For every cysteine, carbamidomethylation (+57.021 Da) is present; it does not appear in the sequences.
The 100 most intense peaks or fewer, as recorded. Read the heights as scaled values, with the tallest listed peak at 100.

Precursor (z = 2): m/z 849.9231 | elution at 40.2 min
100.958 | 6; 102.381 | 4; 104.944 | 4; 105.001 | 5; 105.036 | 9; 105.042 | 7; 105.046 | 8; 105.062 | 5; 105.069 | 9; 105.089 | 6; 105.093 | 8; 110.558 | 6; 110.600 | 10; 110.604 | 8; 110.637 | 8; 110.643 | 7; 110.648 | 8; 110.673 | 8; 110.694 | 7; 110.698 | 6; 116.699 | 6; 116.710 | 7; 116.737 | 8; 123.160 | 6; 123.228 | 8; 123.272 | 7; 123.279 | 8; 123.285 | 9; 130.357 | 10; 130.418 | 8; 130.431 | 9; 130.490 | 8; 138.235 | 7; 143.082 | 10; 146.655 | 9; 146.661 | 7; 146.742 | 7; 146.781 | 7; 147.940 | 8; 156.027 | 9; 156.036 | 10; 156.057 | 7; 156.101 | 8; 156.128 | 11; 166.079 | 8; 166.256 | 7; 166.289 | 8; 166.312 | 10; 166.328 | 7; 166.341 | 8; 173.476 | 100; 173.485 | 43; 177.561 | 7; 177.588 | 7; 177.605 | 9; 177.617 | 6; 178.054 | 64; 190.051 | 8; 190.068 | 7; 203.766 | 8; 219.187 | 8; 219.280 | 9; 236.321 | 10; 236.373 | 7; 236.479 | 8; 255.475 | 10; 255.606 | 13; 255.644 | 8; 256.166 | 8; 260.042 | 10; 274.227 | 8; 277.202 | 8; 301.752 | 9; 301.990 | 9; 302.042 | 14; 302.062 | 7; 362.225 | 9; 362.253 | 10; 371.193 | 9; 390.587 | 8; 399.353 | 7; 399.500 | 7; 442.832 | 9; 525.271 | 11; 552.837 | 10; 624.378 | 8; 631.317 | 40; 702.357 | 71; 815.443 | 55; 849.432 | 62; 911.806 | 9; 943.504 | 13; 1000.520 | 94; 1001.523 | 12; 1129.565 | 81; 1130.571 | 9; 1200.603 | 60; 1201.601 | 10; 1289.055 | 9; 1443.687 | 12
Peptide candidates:
* AALDQAEGQLAQEQAR, 0.99
Molecular formula: C69H115N23O27 | Calculated monoisotopic mass: 1697.8333 Da | Error: -1.0 ppm | Intensity explained: 34% | Backbone bonds with an ion: 10 of 15 | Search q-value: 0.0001 | Protein: Efflux transporter, RND family, MFP subunit (DVU_0060, Q72G03) | Protein positions: 104-119 | Precursor neutral mass: 1697.832 Da | Order not fixed by the main ion series: Q12-R16
Peak labels: {"143.082": "b2", "256.166": "b3", "371.193": "b4", "631.317": "y5", "702.357": "y6", "815.443": "y7", "943.504": "y8", "1000.520": "y9", "1001.523": "y9 iso1", "1129.565": "y10", "1130.571": "y10 iso1", "1200.603": "y11", "1201.601": "y11 iso1", "1443.687": "y13"}

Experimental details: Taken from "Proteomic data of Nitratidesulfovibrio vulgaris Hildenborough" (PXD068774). Taxon: Nitratidesulfovibrio vulgaris str. Hildenborough. Sample conditions: strain: Hildenborough DSM 644; material: whole cell pellet; treatment: no sulfamethoxazole; dose: 0 µM; medium: hydrogen, acetate, sulfate; time: day 31, late stationary phase; extract: tryptic digest of crude extract. Proteins were proteolysed with trypsin. Instrument: Orbitrap Fusion (fragmentation by HCD).